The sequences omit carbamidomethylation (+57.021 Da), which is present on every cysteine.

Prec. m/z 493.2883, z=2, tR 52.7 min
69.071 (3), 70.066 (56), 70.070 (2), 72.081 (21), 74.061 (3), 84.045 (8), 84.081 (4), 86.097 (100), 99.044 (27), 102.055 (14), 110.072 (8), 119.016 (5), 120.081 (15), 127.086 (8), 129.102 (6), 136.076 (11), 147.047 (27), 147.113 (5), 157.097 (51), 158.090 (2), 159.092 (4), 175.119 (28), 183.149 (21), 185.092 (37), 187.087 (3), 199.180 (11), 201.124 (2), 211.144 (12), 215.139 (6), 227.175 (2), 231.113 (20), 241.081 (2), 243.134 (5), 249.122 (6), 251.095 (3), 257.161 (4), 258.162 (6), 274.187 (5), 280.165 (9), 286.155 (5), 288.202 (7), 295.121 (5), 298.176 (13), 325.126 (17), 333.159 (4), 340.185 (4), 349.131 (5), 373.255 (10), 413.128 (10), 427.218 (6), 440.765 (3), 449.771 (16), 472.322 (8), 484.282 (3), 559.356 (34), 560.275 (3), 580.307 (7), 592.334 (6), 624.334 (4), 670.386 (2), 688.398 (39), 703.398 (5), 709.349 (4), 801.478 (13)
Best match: SPLQ(deam)SVVVR (confidence 99%)
Chemical formula: C43H76N12O14
Share of listed intensity explained: 64%
Species: Homo sapiens
Precursor neutral mass: 984.562 Da
Peak assignments:
70.07 Imm-P
72.08 Imm-V
86.10 Imm-L/I
157.10 a(2)
158.09 y(1)-NH3
175.12 y(1)
183.15 internal PL-CO
185.09 b(2)
211.14 internal PL
215.14 internal LQ(deam)-CO
243.13 internal LQ(deam)
257.16 y(2)-NH3
274.19 y(2)
280.17 b(3)-H2O
298.18 b(3)
340.19 internal PLQ(deam)
373.26 y(3)
427.22 b(4)
440.77 y(8)-H2O(2+)
449.77 y(8)(2+)
472.32 y(4)
484.28 p-H2O(2+)
559.36 y(5)
670.39 y(6)-H2O
688.40 y(6)
801.48 y(7)

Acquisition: The sample comes from Homo sapiens. Sample conditions: strain: SNU175. Peptides were generated by digestion with trypsin. The technique used to fragment the peptides was HCD.